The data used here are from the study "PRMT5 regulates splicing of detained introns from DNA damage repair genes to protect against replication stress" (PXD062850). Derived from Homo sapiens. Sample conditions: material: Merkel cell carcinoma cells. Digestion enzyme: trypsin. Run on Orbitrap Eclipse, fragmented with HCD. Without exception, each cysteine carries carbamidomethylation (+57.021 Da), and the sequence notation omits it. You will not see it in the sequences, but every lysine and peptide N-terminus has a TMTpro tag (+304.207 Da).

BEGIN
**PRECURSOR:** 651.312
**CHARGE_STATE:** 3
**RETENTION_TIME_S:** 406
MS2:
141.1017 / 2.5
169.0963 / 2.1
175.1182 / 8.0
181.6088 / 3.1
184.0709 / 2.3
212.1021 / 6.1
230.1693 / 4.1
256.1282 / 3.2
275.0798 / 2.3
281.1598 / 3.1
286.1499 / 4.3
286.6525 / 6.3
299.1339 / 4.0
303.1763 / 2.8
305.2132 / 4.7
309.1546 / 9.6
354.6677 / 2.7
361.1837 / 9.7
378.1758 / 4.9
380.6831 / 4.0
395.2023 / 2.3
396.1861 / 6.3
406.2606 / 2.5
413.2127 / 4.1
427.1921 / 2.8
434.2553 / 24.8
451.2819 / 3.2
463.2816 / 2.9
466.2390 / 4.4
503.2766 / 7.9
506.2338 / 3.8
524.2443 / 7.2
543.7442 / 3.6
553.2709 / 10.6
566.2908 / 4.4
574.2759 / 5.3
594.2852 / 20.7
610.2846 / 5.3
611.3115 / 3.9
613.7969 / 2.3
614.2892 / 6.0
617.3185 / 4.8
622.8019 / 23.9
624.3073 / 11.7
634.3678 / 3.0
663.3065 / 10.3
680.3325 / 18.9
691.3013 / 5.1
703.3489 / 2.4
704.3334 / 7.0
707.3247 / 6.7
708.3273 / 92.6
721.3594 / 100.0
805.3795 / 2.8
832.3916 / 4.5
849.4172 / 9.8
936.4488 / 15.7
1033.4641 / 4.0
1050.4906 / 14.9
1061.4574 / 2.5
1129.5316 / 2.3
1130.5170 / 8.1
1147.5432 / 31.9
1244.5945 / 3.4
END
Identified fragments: y1 (175.1182) | y2 (303.1763) | y3 (466.2390) | y4 (553.2709) | y5 (624.3073) | y6 (721.3594) | y6 2+ (361.1837) | y7 (849.4172) | y8 (936.4488) | y9 (1050.4906) | y10 (1147.5432) | y10 2+ (574.2759) | y11 (1244.5945) | y11 2+ (622.8019) | b1 (434.2553) | b2 (594.2852) | b3 (708.3273) | b4 (805.3795) | y2-NH3 (286.1499) | y6-H2O (703.3489) | y6-NH3 (704.3334) | y7-NH3 (832.3916) | y9-NH3 (1033.4641) | y10-H2O (1129.5316) | y10-NH3 (1130.5170) | y11-H2O 2+ (613.7969) | y11-NH3 2+ (614.2892) | b3-NH3 (691.3013) | a1 (406.2606) | a2 (566.2908) | a3 (680.3325) | int PA-CO (141.1017) | int PA (169.0963) | int NP (212.1021) | int PAS (256.1282) | int CN (275.0798) | int PNS (299.1339) | int NPP (309.1546) | int PPNS (396.1861) | int PNSQ (427.1921) | int PPNSQ (524.2443) | tag ion (305.2132)
Possible identities: {"ECNPPNSQPASYQR": "secure, 99%"}
Theoretical neutral mass: 1950.9179 Da
Explained intensity: 84%
Organism: Homo sapiens
Order not shown by the fragments: none